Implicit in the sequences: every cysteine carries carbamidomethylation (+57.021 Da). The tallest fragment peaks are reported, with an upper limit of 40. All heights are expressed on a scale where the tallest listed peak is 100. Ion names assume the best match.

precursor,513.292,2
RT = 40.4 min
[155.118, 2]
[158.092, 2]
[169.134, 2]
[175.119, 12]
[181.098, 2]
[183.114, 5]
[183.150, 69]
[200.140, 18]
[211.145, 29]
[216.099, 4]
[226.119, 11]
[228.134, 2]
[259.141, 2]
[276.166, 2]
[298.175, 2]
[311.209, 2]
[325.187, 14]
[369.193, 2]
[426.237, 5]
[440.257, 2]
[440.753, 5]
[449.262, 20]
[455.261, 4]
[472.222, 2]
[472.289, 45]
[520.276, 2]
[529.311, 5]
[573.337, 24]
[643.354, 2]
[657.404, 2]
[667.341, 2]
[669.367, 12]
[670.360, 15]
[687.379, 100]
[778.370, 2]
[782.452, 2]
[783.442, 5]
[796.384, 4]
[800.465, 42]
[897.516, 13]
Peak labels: 175.119: y1 +R, 276.166: y2 +T, 472.289: y4 +PV, 573.337: y5 +T, 687.379: y6 +N, 800.465: y7 +L, 897.516: y8 +P, 449.262: y8(2+), 226.119: b3 +GAP, 158.092: y1-NH3, 259.141: y2-NH3, 455.261: y4-NH3, 669.367: y6-H2O, 670.360: y6-NH3, 782.452: y7-H2O, 783.442: y7-NH3, 440.257: y8-H2O(2+), 440.753: y8-NH3(2+), 183.150: internal PL-CO, 200.140: internal LN-CO, 211.145: internal PL, 216.099: internal NT, 228.134: internal LN, 298.175: internal TPV, 325.187: internal PLN, 426.237: internal PLNT
Best hit: GAPLNTPVTR
Est. probability: 99%
Modifications: none
Share of listed intensity explained: 93%
Order not fixed by the main ion series: G1-A2, P7-V8

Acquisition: The proteins underwent trypsin digestion. Instrument | Q Exactive.